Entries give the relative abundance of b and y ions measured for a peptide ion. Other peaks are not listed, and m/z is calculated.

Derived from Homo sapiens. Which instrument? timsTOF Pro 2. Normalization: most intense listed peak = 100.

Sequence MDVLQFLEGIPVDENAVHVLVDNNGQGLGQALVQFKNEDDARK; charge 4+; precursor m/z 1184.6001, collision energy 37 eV
- 459.23;94 b(4)
- 587.29;61 b(5)
- 734.35;31 b(6)
- 847.39;54 y(7)
- 847.44;77 b(7)
- 859.94;57 y(15)^2
- 976.48;94 b(8)
- 1033.50;95 b(9)
- 1146.59;55 b(10)
- 1452.71;80 b(27)^2
- 1533.80;100 y(13)

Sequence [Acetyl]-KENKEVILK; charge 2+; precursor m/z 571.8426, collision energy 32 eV
- 260.20;70 y(2)
- 414.20;37 b(3)
- 472.35;69 y(4)
- 601.39;41 y(5)
- 671.34;42 b(5)
- 729.49;100 y(6)
- 770.40;21 b(6)
- 883.49;28 b(7)
- 996.57;39 b(8)

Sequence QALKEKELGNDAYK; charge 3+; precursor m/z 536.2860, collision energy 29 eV
- 310.18;24 y(2)
- 313.19;26 b(3)
- 381.21;46 y(3)
- 414.23;36 b(7)^2
- 455.22;41 y(8)^2
- 496.24;30 y(4)
- 570.32;40 b(5)
- 583.79;65 y(10)^2
- 610.28;36 y(5)
- 613.82;60 b(11)^2
- 647.84;46 y(11)^2
- 667.30;25 y(6)
- 698.42;36 b(6)
- 704.38;100 y(12)^2
- 730.87;45 b(13)^2
- 739.90;52 y(13)^2
- 780.39;16 y(7)
- 827.46;20 b(7)
- 909.43;18 y(8)
- 1037.53;7 y(9)

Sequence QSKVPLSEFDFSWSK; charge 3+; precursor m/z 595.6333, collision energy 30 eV
- 234.14;36 y(2)
- 327.20;25 b(6)^2
- 370.72;16 b(7)^2
- 420.22;32 y(3)
- 443.26;68 b(4)
- 458.71;55 y(7)^2
- 507.26;44 y(4)
- 540.31;38 b(5)
- 566.29;40 b(10)^2
- 653.40;10 b(6)
- 654.32;100 y(5)
- 671.82;35 y(11)^2
- 740.43;25 b(7)
- 769.35;70 y(6)
- 785.40;41 y(13)^2
- 828.92;58 y(14)^2
- 869.47;31 b(8)
- 916.42;32 y(7)
- 1045.46;40 y(8)
- 1131.57;22 b(10)
- 1132.49;41 y(9)
- 1245.58;27 y(10)
- 1342.63;6 y(11)

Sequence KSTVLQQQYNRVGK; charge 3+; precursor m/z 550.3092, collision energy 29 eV
- 216.13;50 b(2)
- 265.17;59 b(5)^2
- 317.18;33 b(3)
- 393.23;42 b(7)^2
- 416.25;49 b(4)
- 457.26;60 b(8)^2
- 459.30;46 y(4)
- 496.77;48 y(8)^2
- 529.33;71 b(5)
- 560.80;72 y(9)^2
- 573.35;51 y(5)
- 595.81;42 b(10)^2
- 617.34;89 y(10)^2
- 657.39;23 b(6)
- 666.87;100 y(11)^2
- 673.86;72 b(11)^2
- 717.40;53 y(12)^2
- 723.40;20 b(12)^2
- 736.41;100 y(6)
- 751.91;37 b(13)^2
- 760.91;52 y(13)^2
- 785.45;42 b(7)
- 864.47;58 y(7)
- 913.51;43 b(8)
- 992.53;33 y(8)
- 1120.59;29 y(9)
- 1233.67;15 y(10)

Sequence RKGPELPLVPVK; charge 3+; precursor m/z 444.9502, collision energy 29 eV
- 246.18;25 y(2)
- 326.72;38 y(6)^2
- 342.22;13 b(3)
- 343.23;100 y(3)
- 389.73;33 b(7)^2
- 439.28;23 b(4)
- 442.30;17 y(4)
- 446.27;37 b(8)^2
- 447.79;52 y(8)^2
- 495.81;37 b(9)^2
- 496.31;47 y(9)^2
- 544.33;24 b(10)^2
- 555.39;26 y(5)
- 568.32;85 b(5)
- 652.44;89 y(6)
- 681.40;55 b(6)
- 765.52;22 y(7)
- 778.46;18 b(7)
- 891.54;29 b(8)
- 990.61;18 b(9)
- 991.62;13 y(9)

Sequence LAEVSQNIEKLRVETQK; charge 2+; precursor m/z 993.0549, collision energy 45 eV
- 275.17;78 y(2)
- 505.26;27 y(4)
- 604.33;54 y(5)
- 873.52;11 y(7)
- 1001.61;65 y(8)
- 1225.68;54 b(11)
- 1485.84;100 y(12)

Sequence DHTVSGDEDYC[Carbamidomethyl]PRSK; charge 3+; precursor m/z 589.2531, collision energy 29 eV
- 244.15;78 y(4)^2
- 253.09;73 b(2)
- 405.70;48 y(6)^2
- 421.17;66 b(8)^2
- 453.21;71 b(4)
- 463.21;100 y(7)^2
- 487.30;57 y(4)
- 527.73;68 y(8)^2
- 540.24;66 b(5)
- 585.25;48 y(9)^2
- 613.76;44 y(10)^2
- 647.33;63 y(5)
- 712.29;39 b(7)
- 757.33;72 y(13)^2
- 810.32;62 b(14)^2
- 810.39;23 y(6)
- 841.33;46 b(8)
- 925.42;34 y(7)
- 956.36;38 b(9)
- 1054.46;34 y(8)
- 1119.42;26 b(10)
- 1169.49;35 y(9)

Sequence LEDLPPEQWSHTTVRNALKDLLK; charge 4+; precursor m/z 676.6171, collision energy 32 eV
- 243.13;24 b(2)
- 358.16;100 b(3)
- 373.28;36 y(3)
- 471.24;63 b(4)
- 568.30;17 b(5)
- 794.39;16 b(7)
- 955.53;34 y(16)^2
- 1068.58;52 y(18)^2
- 1117.11;31 y(19)^2

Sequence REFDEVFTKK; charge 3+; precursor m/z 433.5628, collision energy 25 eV
- 262.17;48 y(4)^2
- 275.21;41 y(2)
- 311.70;74 y(5)^2
- 376.26;58 y(3)
- 433.22;47 b(3)
- 523.32;87 y(4)
- 548.25;41 b(4)
- 622.39;68 y(5)
- 677.29;100 b(5)
- 776.36;13 b(6)